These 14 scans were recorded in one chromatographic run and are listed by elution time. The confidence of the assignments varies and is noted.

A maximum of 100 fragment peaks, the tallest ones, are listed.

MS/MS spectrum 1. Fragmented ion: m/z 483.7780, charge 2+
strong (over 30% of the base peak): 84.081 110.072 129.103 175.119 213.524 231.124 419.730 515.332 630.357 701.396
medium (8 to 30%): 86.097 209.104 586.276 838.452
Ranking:
1) KHADLLNR: confident
Elemental formula: C41H71N15O12
Backbone bonds with an ion: 5 of 7
Precursor neutral mass: 965.541 Da
Peak labels: 84.081 Imm-K-NH3 | 86.097 Imm-L/I | 110.072 Imm-H | 175.119 y1 | 209.104 int HA | 419.730 y7(2+) | 515.332 y4 | 630.357 y5 | 701.396 y6 | 838.452 y7

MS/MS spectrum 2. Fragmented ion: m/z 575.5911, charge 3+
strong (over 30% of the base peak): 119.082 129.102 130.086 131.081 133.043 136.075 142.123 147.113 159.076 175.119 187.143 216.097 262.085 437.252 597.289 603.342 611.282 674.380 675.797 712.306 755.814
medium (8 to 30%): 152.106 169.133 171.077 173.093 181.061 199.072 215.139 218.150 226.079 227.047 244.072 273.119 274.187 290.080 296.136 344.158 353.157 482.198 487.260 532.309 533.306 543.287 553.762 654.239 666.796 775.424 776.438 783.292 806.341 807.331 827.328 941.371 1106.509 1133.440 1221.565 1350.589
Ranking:
1) LTC(cam)EDENVRTEC(cam)AK: confident
Elemental formula: C67H113N21O28S2
Backbone bonds with an ion: 7 of 13
Precursor neutral mass: 1723.751 Da
Peak labels: 129.102 y1-H2O | 130.086 y1-NH3 | 133.043 Imm-C(cam) | 147.113 y1 | 187.143 a2 | 215.139 b2 | 218.150 y2 | 553.762 y9(2+) | 611.282 y10(2+) | 666.796 y11-H2O(2+) | 675.797 y11(2+) | 755.814 y12(2+) | 806.341 y13(2+) | 1106.509 y9 | 1221.565 y10 | 1350.589 y11

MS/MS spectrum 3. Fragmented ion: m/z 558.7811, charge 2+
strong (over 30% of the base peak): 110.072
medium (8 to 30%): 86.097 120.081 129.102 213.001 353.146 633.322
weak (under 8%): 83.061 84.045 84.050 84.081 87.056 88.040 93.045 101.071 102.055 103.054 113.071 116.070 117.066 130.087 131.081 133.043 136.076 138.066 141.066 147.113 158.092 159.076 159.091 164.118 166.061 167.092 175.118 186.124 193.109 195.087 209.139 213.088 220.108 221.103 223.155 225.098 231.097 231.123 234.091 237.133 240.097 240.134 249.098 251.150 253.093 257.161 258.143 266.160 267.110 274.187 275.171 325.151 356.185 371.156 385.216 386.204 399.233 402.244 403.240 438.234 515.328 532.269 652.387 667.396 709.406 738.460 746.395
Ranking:
1) (pyro)-QTGTITEQQK: probable
Elemental formula: C46H77N13O19
Backbone bonds with an ion: 6 of 9
Precursor neutral mass: 1115.548 Da
Peak labels: 84.045 a1 | 84.081 Imm-K-NH3 | 86.097 Imm-L/I | 101.071 Imm-Q | 102.055 Imm-E | 129.102 y1-H2O | 130.087 y1-NH3 | 147.113 y1 | 213.088 b2 | 257.161 y2-H2O | 258.143 y2-NH3 | 275.171 y2 | 353.146 b4-H2O | 371.156 b4 | 385.216 y3-H2O | 386.204 y3-NH3 | 532.269 y4 | 633.322 y5 | 746.395 y6

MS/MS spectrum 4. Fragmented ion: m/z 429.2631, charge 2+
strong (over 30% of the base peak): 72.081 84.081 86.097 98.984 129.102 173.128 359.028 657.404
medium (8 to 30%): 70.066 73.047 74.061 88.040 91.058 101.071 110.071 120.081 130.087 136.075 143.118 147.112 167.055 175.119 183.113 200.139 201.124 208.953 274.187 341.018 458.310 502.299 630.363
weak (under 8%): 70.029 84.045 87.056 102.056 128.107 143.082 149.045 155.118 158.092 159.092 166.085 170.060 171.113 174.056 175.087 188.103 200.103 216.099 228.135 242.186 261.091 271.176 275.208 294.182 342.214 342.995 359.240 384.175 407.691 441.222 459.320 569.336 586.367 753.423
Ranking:
1) TVAQVALR: probable
Elemental formula: C37H68N12O11
Backbone bonds with an ion: 5 of 7
Precursor neutral mass: 856.512 Da
Peak labels: 72.081 Imm-V | 74.061 a1 | 84.045 Imm-Q-NH3 | 86.097 Imm-L/I | 101.071 Imm-Q | 158.092 y1-NH3 | 173.128 a2 | 175.119 y1 | 183.113 b2-H2O | 201.124 b2 | 271.176 y2-NH3 | 342.214 y3-NH3 | 359.240 y3 | 458.310 y4 | 569.336 y5-NH3 | 586.367 y5 | 657.404 y6

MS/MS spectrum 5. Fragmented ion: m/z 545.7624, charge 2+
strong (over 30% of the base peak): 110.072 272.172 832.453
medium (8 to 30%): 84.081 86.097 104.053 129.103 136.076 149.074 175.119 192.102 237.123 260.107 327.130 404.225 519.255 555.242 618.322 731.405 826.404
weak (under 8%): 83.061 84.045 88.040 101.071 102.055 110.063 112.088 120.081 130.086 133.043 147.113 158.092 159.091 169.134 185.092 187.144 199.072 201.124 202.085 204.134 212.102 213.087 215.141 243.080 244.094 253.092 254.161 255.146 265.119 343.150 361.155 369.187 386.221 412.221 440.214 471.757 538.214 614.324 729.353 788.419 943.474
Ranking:
1) YTPDNIDPR: likely
Precursor neutral mass: 1089.510 Da
Peak labels: 86.097 Imm-L/I | 88.040 Imm-D | 112.088 Imm-R-NH3 | 136.076 Imm-Y | 158.092 y1-NH3 | 175.119 y1 | 237.123 a2 | 254.161 y2-H2O | 255.146 y2-NH3 | 265.119 b2 | 272.172 y2 | 327.130 int PDN | 369.187 y3-H2O | 440.214 int PDNI | 555.242 int PDNID | 614.324 y5 | 729.353 y6 | 826.404 y7
Looks chimeric with: MQTLVDQTR, 2+, precursor 546.28. Ions: 260.107 b2 | 361.155 b3 | 404.225 y3 | 519.255 y4 | 618.322 y5 | 731.405 y6 | 832.453 y7

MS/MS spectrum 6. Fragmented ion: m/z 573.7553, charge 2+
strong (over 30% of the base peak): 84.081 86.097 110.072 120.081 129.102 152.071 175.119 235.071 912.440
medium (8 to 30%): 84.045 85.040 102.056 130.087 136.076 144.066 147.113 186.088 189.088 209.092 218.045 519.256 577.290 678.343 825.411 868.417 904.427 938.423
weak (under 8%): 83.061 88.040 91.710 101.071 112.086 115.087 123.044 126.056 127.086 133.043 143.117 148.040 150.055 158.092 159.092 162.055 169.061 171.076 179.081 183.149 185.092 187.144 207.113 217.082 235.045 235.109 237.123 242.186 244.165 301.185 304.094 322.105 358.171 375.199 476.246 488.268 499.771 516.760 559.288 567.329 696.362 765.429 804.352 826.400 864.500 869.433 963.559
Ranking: no reliable match
Precursor neutral mass: 1145.496 Da

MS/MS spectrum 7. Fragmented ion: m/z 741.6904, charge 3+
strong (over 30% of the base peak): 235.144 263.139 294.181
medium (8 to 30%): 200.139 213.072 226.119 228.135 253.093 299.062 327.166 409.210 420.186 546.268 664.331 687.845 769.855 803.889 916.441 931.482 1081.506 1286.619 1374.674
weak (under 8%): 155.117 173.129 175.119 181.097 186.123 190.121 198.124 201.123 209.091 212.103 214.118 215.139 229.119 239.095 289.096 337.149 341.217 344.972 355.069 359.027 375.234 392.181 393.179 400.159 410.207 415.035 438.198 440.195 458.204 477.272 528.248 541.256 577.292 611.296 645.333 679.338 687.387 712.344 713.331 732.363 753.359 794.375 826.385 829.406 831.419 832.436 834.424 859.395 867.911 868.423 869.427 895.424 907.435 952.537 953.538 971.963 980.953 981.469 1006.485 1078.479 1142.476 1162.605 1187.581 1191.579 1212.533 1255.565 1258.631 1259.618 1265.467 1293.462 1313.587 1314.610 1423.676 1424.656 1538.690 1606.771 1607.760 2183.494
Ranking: unassigned
Precursor neutral mass: 2222.049 Da

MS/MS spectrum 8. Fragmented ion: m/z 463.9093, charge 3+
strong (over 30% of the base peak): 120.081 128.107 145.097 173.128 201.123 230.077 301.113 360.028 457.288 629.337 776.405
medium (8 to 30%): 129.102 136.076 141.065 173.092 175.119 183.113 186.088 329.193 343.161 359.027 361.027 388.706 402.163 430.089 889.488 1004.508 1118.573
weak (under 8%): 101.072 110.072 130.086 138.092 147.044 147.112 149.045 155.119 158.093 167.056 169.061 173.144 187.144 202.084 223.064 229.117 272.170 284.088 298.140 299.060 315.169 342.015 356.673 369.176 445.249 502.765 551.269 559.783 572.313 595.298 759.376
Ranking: not identified
Precursor neutral mass: 1388.706 Da

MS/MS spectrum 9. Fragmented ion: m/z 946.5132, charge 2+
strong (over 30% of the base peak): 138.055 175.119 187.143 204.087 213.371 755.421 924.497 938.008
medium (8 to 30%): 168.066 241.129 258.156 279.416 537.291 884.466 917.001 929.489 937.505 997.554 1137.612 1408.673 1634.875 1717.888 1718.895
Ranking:
1) TRFTFNKLESVVASHR: probable
Elemental formula: C84H134N26O24
Backbone bonds with an ion: 5 of 15
Precursor neutral mass: 1891.012 Da
Peak labels: 175.119 y1 | 241.129 b2-NH3 | 258.156 b2 | 755.421 y7 | 884.466 y8 | 937.505 precursor-H2O(2+) | 938.008 precursor-NH3(2+) | 997.554 y9 | 1137.612 b9 | 1634.875 y14 | 1717.888 b15 | 1718.895 b15 M+1

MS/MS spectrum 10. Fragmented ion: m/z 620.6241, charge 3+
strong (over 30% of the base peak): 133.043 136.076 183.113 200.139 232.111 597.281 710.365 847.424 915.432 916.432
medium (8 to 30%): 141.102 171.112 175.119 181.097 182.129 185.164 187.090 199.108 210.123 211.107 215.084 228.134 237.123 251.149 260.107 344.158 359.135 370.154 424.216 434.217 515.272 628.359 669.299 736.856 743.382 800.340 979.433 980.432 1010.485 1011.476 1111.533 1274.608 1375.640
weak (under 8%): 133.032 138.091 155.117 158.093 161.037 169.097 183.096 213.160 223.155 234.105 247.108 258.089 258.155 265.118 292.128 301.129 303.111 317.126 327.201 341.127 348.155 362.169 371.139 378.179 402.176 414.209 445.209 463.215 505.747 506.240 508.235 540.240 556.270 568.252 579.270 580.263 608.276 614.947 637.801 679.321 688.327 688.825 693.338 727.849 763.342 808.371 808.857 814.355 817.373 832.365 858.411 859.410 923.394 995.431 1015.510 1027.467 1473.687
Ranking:
1) MGAQPTPTLQHC(cam)YAER: unlikely
Precursor neutral mass: 1858.850 Da
Peak labels: 133.043 Imm-C(cam) | 136.076 Imm-Y | 158.093 y1-NH3 | 175.119 y1 | 232.111 a3 | 260.107 b3 | 370.154 b4-H2O | 371.139 b4-NH3 | 568.252 b6-H2O | 580.263 y9-H2O(2+) | 614.947 precursor-NH3(3+) | 637.801 y10(2+) | 679.321 y11-H2O(2+) | 688.327 y11(2+) | 688.825 y11(2+) M+1 | 727.849 y12-H2O(2+) | 736.856 y12(2+) | 1274.608 y10 | 1375.640 y11

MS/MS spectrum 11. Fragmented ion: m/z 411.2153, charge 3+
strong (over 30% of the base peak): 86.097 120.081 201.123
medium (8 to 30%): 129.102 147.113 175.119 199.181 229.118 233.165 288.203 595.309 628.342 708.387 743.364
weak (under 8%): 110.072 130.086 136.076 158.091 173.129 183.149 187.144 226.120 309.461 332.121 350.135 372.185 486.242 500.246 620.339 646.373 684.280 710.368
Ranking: no reliable match
Precursor neutral mass: 1230.624 Da

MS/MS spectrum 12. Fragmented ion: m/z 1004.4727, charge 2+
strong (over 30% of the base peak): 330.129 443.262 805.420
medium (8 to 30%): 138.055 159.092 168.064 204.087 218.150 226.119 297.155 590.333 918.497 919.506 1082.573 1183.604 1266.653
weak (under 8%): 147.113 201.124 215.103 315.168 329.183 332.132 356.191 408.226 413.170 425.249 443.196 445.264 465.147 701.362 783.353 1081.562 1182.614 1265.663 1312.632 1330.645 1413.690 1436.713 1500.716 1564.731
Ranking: no peptide assigned
Precursor neutral mass: 2006.931 Da
Seems to contain ions of: VDDLSM(ox)M(ox)TYLSQFPQAK, 2+, precursor 1003.46. Ions: 147.113 y1 | 215.103 b2 | 218.150 y2 | 330.129 b3 | 443.262 y4 | 590.333 y5 | 805.420 y7 | 1081.562 y9 | 1182.614 y10

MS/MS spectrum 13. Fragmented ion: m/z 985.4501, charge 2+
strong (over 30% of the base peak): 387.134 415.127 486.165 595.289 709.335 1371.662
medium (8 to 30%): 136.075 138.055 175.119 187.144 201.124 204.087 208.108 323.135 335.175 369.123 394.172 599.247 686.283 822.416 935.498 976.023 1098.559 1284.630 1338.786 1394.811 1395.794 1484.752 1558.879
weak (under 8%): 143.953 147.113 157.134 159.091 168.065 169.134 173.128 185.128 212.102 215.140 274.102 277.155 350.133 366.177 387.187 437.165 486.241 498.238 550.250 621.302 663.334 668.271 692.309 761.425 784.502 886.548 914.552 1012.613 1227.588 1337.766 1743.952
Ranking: not identified
Precursor neutral mass: 1968.886 Da

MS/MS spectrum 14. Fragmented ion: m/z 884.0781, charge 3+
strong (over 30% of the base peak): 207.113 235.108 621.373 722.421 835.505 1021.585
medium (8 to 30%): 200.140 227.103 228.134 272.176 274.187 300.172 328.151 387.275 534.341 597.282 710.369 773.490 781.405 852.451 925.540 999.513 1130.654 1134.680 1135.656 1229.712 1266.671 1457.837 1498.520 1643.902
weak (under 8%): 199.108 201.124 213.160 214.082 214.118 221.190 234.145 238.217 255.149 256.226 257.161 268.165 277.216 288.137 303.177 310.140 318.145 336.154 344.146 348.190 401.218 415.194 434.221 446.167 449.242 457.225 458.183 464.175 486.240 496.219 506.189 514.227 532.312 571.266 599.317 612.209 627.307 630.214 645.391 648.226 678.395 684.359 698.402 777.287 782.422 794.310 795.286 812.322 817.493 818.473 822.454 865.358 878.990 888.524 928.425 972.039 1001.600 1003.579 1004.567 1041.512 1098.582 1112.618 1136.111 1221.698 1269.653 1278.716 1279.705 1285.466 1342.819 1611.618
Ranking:
1) GDGSFSNFGDADDSGSLWLTSFIVR: confident
Elemental formula: C117H168N30O41
Backbone bonds with an ion: 13 of 24
Precursor neutral mass: 2649.212 Da
Peak labels: 201.124 int SL | 207.113 int SF-CO | 213.160 int IV | 235.108 int SF | 257.161 y2-NH3 | 272.176 int LW-CO | 274.187 y2 | 300.172 int LW | 318.145 int TSF-H2O | 336.154 int TSF | 348.190 int SFI | 387.275 y3 | 401.218 int WLT | 446.167 b5-H2O | 449.242 int LTSF | 464.175 b5 | 496.219 int FSNF | 534.341 y4 | 621.373 y5 | 648.226 b7-NH3 | 722.421 y6 | 794.310 b8-H2O | 795.286 b8-NH3 | 812.322 b8 | 817.493 y7-H2O | 818.473 y7-NH3 | 835.505 y7 | 1003.579 y8-H2O | 1004.567 y8-NH3 | 1021.585 y8 | 1041.512 y19-H2O(2+) | 1134.680 y9 | 1221.698 y10 | 1278.716 y11 | 1285.466 b13 | 1498.520 b16-H2O | 1611.618 b17-H2O

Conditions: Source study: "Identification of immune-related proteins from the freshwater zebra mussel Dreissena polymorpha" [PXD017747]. Species sampled: Dreissena polymorpha. Enzyme used for proteolysis: trypsin. Spectrometer: Q Exactive HF.